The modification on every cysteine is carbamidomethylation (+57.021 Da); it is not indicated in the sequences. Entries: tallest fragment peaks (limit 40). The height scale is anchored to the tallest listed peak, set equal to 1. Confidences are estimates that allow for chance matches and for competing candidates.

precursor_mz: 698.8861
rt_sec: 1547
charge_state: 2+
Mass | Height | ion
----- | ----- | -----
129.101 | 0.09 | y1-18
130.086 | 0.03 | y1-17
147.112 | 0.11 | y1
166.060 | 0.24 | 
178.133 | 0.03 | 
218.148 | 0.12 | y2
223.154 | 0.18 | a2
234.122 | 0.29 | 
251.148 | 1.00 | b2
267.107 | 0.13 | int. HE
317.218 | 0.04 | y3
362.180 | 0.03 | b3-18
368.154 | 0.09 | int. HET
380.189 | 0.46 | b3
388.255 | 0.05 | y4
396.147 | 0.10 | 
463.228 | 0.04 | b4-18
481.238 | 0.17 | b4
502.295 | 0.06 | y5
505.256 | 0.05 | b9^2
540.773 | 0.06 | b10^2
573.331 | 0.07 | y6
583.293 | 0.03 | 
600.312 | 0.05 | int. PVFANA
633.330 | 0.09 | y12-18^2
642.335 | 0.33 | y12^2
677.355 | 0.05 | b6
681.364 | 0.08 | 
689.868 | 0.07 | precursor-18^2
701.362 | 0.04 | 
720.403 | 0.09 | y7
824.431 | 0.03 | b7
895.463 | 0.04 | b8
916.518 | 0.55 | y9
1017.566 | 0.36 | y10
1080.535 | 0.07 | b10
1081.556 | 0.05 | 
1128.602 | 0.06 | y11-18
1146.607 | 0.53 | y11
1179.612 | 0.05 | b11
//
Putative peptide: LHETPVFANAVAK, probability 0.99
PTMs: none
Calculated monoisotopic mass: 1395.7510 Da
Mass error: +4.7 ppm
Observed mass: 1395.758 Da

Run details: Proteolysis was carried out with trypsin. Peptides were fragmented with HCD and the spectra were recorded on Orbitrap Exploris 480.